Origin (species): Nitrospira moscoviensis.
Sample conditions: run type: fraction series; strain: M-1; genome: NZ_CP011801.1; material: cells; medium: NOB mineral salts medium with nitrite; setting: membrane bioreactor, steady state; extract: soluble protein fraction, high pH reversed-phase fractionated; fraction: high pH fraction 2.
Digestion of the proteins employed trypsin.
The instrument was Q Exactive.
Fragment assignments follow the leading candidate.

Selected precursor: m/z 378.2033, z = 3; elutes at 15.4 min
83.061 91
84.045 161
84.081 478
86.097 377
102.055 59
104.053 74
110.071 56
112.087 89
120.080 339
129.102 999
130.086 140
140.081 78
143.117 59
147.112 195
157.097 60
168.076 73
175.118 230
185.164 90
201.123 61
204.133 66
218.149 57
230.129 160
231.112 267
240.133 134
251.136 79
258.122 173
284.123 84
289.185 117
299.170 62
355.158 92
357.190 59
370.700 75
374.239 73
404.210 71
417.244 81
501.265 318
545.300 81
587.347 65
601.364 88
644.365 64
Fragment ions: y1-H2O at 129.10, imm. K-NH3 at 84.08, imm. F at 120.08, y5 at 501.27, y1 at 147.11, b2-H2O at 258.12, imm. E-H2O at 84.05, y1-NH3 at 130.09, y3 at 289.19, internal PDAA at 355.16, internal PDA at 284.12, y5 2+ at 251.14, y7-H2O 2+ at 370.70, y4 at 404.21, y2-NH3 at 201.12, imm. E at 102.06, b3-H2O at 357.19, y2 at 218.15
Best match: QFVEKPDAAK (99%)
Calculated monoisotopic mass: 1131.5924 Da
Explained intensity: 60%
Bonds covered: 5 of 9
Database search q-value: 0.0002
Protein: mannose-1-phosphate guanylyltransferase (cpsB, A0A0K2GG84)
Species: Nitrospira moscoviensis
Observed mass: 1131.588 Da
Stretches of unproven order: Q1-K5